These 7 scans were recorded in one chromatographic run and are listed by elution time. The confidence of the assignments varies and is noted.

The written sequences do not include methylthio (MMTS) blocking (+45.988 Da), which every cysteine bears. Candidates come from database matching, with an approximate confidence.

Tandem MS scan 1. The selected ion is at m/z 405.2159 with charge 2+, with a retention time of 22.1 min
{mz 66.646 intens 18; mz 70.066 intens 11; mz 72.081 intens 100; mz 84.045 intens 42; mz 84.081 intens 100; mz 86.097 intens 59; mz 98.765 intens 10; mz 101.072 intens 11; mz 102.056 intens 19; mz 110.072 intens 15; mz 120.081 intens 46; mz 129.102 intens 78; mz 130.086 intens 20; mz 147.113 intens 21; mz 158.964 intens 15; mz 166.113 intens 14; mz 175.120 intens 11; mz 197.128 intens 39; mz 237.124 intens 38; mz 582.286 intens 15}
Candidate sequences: no confident match

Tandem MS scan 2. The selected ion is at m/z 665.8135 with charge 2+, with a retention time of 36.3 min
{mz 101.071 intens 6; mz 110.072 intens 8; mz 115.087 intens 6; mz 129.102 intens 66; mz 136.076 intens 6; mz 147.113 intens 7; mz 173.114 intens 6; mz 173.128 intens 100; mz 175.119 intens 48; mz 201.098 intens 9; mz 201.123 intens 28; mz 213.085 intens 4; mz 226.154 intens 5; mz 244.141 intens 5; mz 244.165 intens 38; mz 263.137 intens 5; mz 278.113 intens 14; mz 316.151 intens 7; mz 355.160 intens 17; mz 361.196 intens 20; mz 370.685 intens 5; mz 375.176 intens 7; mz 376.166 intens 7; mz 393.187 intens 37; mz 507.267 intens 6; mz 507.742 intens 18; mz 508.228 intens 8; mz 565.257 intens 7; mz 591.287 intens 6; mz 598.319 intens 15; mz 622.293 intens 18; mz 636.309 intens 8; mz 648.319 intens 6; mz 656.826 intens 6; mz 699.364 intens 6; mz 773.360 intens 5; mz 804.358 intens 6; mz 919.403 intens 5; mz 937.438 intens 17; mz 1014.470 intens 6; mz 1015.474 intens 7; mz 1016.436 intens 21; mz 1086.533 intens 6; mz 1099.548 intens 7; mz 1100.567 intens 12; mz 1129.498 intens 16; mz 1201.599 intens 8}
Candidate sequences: unidentified

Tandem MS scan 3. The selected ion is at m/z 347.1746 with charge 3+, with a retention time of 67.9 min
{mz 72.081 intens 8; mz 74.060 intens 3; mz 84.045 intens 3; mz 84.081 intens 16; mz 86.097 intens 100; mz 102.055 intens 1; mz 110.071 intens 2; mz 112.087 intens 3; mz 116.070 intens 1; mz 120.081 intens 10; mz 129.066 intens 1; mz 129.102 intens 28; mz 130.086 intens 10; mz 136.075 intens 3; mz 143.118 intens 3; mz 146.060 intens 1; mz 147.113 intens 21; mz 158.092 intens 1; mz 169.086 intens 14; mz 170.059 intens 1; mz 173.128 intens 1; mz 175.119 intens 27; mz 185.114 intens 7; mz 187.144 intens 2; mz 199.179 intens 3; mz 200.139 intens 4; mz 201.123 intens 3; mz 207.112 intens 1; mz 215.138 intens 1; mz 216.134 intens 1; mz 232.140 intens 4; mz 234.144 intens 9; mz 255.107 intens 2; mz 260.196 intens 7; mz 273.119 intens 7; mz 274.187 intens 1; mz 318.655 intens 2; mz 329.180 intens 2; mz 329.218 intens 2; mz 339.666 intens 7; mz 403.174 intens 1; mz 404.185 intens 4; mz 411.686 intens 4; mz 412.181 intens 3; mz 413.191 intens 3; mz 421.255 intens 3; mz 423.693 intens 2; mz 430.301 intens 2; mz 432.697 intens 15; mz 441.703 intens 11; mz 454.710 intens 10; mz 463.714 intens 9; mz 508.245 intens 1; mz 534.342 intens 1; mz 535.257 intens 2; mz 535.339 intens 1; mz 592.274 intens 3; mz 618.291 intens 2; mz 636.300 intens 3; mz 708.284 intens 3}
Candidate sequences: unassigned

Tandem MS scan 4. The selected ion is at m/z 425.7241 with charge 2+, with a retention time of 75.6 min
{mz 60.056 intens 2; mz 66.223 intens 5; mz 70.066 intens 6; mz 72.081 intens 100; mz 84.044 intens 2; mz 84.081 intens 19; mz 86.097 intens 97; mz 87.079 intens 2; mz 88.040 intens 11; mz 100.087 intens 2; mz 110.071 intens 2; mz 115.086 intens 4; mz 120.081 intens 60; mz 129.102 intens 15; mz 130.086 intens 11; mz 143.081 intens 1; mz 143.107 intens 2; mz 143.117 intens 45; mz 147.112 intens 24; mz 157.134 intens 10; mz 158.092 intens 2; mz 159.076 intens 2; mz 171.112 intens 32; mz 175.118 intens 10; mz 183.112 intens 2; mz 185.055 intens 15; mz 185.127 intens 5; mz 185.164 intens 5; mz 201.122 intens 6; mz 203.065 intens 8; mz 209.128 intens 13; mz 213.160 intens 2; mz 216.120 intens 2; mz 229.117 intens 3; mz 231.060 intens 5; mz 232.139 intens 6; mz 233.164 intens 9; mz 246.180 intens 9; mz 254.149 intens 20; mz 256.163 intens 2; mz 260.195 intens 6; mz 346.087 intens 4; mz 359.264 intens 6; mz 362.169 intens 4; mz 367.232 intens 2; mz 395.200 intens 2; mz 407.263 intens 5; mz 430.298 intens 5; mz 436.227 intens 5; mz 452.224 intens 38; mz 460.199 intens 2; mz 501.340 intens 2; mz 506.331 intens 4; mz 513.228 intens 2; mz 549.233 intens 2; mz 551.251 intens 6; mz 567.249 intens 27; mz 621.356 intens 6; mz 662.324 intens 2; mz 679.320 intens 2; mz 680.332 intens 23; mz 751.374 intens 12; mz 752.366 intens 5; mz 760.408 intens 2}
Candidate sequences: none found

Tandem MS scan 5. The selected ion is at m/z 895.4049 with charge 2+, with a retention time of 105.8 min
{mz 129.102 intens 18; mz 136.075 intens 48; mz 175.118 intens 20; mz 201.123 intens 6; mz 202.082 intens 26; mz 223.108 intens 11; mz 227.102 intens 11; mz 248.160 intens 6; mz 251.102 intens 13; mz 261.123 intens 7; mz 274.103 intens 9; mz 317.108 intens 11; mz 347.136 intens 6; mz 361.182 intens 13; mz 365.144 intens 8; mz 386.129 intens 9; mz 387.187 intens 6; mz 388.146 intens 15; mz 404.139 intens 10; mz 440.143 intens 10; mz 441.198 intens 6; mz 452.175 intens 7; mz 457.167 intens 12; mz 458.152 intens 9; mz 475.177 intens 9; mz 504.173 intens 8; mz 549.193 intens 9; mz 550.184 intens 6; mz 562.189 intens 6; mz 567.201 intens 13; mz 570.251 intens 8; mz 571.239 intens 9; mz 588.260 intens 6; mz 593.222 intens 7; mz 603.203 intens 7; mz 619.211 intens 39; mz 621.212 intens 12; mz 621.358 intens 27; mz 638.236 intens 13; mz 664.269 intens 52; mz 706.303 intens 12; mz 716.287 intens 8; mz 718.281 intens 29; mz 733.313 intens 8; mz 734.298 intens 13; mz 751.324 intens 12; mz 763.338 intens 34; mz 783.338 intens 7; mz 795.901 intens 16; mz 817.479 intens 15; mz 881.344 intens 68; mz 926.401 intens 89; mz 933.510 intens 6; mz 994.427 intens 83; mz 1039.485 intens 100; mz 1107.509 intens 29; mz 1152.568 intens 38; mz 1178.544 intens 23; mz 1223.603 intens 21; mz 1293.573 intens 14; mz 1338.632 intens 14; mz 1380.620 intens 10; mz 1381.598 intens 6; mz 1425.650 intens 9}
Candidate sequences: unidentified

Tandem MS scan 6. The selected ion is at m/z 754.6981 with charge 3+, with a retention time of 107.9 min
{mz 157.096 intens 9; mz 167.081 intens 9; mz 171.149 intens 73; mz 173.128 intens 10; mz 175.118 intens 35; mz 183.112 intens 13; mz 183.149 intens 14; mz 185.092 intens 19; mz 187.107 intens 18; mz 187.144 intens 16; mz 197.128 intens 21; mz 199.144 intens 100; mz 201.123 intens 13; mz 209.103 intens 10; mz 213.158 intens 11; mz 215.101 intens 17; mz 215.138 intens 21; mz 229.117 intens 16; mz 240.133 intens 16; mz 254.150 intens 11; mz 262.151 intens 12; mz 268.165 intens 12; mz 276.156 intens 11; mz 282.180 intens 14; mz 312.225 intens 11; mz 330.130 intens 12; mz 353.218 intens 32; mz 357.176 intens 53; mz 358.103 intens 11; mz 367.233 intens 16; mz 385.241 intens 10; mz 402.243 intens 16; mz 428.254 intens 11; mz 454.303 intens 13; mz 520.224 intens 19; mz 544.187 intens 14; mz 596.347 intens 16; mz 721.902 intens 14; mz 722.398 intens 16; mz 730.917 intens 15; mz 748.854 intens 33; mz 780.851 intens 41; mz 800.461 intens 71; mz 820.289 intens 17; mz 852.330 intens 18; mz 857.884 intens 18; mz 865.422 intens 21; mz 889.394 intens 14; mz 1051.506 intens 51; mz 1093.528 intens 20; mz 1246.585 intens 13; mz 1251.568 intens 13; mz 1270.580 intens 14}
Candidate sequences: unassigned

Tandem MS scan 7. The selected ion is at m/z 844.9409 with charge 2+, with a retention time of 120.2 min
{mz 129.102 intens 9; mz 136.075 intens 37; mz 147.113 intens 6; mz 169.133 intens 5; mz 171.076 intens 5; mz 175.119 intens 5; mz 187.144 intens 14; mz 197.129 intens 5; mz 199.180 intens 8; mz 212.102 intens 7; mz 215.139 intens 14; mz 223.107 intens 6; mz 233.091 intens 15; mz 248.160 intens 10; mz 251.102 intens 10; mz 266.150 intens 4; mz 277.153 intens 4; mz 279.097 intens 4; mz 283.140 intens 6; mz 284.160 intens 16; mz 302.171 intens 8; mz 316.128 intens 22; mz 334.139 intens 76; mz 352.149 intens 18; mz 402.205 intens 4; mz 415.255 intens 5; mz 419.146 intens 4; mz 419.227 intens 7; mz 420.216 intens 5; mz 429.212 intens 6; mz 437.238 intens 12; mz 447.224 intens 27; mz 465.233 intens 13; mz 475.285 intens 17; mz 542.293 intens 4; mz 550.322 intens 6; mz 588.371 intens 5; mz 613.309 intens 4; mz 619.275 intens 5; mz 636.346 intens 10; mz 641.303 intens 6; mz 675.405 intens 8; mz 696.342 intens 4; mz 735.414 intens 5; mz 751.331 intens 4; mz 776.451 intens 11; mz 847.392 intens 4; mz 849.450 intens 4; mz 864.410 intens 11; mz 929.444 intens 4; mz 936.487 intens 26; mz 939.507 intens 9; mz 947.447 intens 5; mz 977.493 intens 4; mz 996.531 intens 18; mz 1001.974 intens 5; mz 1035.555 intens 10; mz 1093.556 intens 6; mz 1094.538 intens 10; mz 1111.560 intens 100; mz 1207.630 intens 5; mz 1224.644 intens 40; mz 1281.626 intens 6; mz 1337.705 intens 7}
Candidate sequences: no reliable match

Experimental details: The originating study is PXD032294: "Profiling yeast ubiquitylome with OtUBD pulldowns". Species: Saccharomyces cerevisiae. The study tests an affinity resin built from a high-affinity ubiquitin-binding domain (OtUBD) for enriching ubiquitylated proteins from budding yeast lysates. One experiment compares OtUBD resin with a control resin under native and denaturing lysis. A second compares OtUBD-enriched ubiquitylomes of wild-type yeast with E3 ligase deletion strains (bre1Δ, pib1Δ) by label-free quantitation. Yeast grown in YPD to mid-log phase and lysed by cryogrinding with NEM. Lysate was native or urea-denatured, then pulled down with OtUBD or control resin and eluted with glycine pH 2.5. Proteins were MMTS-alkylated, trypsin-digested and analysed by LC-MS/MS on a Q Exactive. Sample conditions: material: whole cell lysate, affinity pulldown eluate; medium: YPD; time: mid-exponential phase. The sample was digested using trypsin. MS instrument: Q Exactive.